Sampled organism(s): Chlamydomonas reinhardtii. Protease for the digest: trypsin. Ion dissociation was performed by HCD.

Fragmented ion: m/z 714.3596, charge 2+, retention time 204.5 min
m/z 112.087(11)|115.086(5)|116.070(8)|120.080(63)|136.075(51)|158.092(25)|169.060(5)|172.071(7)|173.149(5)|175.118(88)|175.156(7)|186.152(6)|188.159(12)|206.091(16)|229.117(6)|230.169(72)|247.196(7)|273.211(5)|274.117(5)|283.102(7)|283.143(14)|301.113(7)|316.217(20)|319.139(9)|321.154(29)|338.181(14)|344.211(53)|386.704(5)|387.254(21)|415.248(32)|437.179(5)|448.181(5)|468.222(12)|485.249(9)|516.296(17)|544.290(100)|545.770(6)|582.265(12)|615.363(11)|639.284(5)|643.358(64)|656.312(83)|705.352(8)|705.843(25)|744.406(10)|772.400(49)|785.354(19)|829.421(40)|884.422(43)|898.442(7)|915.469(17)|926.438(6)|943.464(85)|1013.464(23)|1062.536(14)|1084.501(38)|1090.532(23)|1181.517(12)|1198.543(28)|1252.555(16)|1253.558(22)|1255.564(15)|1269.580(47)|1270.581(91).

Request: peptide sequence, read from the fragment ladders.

With a charge of 2+, the precursor at m/z 714.3596 amounts to 1426.705 Da as a neutral molecule.

The y ions, taken from the C-terminus, build up from water plus a proton (19.018):
y1 175.118: +156.100 = R
y2 338.181: +163.063 = Y
y3 485.249: +147.068 = F
y5 656.312: +171.063 = a gap that fits G + N (order open)
y6 785.354: +129.042 = E
y7 884.422: +99.068 = V
y8 1013.464: +129.042 = E
y9 1084.501: +71.037 = A
Delta mass, final y ion to intact peptide (MH+): 343.21 = N with the terminal +229.16

From the N-terminus, the b series, with one proton (1.007) as its origin:
b1 344.211: +343.204 = N with the terminal +229.16
b2 415.248: +71.037 = A
b3 544.290: +129.042 = E
b4 643.358: +99.068 = V
b5 772.400: +129.042 = E
b6 829.421: +57.021 = G
b7 943.464: +114.043 = N
b8 1090.532: +147.068 = F
From the end of the b ladder to the whole peptide (MH+, less water): 319.17 = a gap that fits R + Y (order open)

This spectrum was matched to [+229.1629]-NAEVEGNFYR, which has a computed mass of 1426.704 Da.

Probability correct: 0.99
Identified fragments:
| m/z | ion |
|---|---|
| 175.118 | y1 |
| 338.181 | y2 |
| 485.249 | y3 |
| 656.312 | y5 |
| 785.354 | y6 |
| 884.422 | y7 |
| 1013.464 | y8 |
| 1084.501 | y9 |
| 344.211 | b1 |
| 415.248 | b2 |
| 544.290 | b3 |
| 643.358 | b4 |
| 772.400 | b5 |
| 829.421 | b6 |
| 943.464 | b7 |
| 1090.532 | b8 |
| 158.092 | y1-NH3 |
| 321.154 | y2-NH3 |
| 468.222 | y3-NH3 |
| 582.265 | y4-NH3 |
| 639.284 | y5-NH3 |
| 926.438 | b7-NH3 |
| 316.217 | a1 |
| 387.254 | a2 |
| 516.296 | a3 |
| 615.363 | a4 |
| 744.406 | a5 |
| 915.469 | a7 |
| 1062.536 | a8 |
| 705.352 | p-H2O 2+ |
| 705.843 | p-NH3 2+ |
| 172.071 | internal-GN |
| 229.117 | internal-EV |
| 283.102 | internal-EGN-H2O |
| 301.113 | internal-EGN |
| 319.139 | internal-GNF |
| 448.181 | internal-EGNF |
| 112.087 | imm(R-NH3) |
| 120.080 | imm(F) |
| 136.075 | imm(Y) |
| 230.169 | tag ion |